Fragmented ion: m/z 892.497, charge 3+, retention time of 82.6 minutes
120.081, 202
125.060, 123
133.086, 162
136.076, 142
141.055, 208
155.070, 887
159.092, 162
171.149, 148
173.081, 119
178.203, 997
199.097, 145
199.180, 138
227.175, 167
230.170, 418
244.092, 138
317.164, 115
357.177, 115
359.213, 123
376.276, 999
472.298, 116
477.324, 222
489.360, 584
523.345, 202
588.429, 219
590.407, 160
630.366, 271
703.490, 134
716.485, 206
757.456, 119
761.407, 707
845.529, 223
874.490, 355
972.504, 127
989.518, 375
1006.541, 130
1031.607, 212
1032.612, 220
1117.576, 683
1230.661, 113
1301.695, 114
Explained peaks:
- immonium W, 159.092
- tag ion, 230.170
- int. DQ, 244.092
- int. IDQ, 357.177
- b1, 359.213
- y1, 376.276
- b2, 472.298
- y2, 489.360
- y3, 588.429
- b4, 630.366
- y4, 716.485
- b5, 761.407
- y5, 845.529
- b6, 874.490
- b7, 989.518
- y6, 1031.607
- y6 iso1, 1032.612
- b8, 1117.576
- b9, 1230.661
- b10, 1301.695
Proposed peptide: (tmt)-EIGTMIDQIAETLWEQVLK(tmt) [0.99]
Modifications: a TMT 6/10/11-plex tag on the N-terminus and a TMT 6/10/11-plex tag on K19
Chemical formula: C115[13C]8H201N25[15N]2O36S
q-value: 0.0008
Protein: Atlastin-2 (Atl2, Q6PA06)
Residues: 529-547
Species: Mus musculus
Stretches of unproven order: G3-T4, E11-L13

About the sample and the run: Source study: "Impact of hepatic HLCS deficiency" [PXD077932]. Taxon: Mus musculus. Liver lysed in 8 M urea/TEAB, digested with LysC and trypsin, TMT 10-plex labelled, basic pH reverse-phase fractionation into 24 fractions, each run 2 h on Easy nLC 1200 with Orbitrap Fusion Lumos, HCD MS2. Sample details: run type: fraction series; material: liver; genotype: Hlcs floxed; time: 24 h fasted; tmt mix: eGFP-injected control and iCre-injected Hlcs liver knockout; fraction: 12. Proteins were subjected to digestion with trypsin. Acquisition details: instrument Orbitrap Fusion Lumos, fragmentation HCD.